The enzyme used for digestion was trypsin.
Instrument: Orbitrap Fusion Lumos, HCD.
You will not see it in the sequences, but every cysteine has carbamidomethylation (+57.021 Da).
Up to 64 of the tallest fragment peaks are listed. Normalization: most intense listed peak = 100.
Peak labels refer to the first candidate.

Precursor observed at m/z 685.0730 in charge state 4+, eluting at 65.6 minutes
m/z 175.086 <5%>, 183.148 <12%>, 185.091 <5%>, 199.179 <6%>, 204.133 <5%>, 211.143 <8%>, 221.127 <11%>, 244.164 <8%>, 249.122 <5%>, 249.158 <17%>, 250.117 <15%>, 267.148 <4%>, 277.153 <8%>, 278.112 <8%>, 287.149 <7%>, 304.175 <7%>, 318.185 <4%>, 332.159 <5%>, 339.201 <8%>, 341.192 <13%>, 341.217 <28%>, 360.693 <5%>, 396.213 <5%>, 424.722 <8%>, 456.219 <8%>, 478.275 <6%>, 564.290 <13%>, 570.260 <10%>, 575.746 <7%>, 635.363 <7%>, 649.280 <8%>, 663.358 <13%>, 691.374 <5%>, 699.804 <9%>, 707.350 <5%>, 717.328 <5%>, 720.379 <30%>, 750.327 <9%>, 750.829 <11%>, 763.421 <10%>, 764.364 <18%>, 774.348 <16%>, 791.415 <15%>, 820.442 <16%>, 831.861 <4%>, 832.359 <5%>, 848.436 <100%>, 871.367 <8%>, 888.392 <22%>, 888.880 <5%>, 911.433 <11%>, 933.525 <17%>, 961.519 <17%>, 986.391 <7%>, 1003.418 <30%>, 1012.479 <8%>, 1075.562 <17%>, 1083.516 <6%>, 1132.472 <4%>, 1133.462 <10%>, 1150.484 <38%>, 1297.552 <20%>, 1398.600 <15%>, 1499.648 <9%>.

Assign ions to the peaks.
204.133 (y2+), 221.127 (int. TF-CO), 249.122 (int. TF), 250.117 (int. NY-CO), 278.112 (int. NY), 287.149 (b2-NH3+), 304.175 (b2+), 341.192 (y3+), 360.693 (b6++), 396.213 (b7++), 424.722 (b8++), 456.219 (y4+), 564.290 (b4+), 570.260 (y5+), 575.746 (y10++), 635.363 (a5+), 649.280 (y11++), 663.358 (b5+), 699.804 (y12++), 717.328 (y6+), 720.379 (b6+), 750.327 (y13++), 750.829 (y13++ isotope), 763.421 (a7+), 774.348 (y7+), 791.415 (b7+), 820.442 (a8+), 831.861 (y14++), 832.359 (y14++ isotope), 848.436 (b8+), 871.367 (y8-NH3+), 888.392 (y8+), 888.880 (y15++), 933.525 (a9+), 961.519 (b9+), 986.391 (y9-NH3+), 1003.418 (y9+), 1075.562 (b10+), 1132.472 (y10-H2O+), 1133.462 (y10-NH3+), 1150.484 (y10+), 1297.552 (y11+), 1398.600 (y12+), 1499.648 (y13+)

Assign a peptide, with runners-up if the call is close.
FRPYVGAGINYTTFFDNGFNDHGK
Probability: 0.99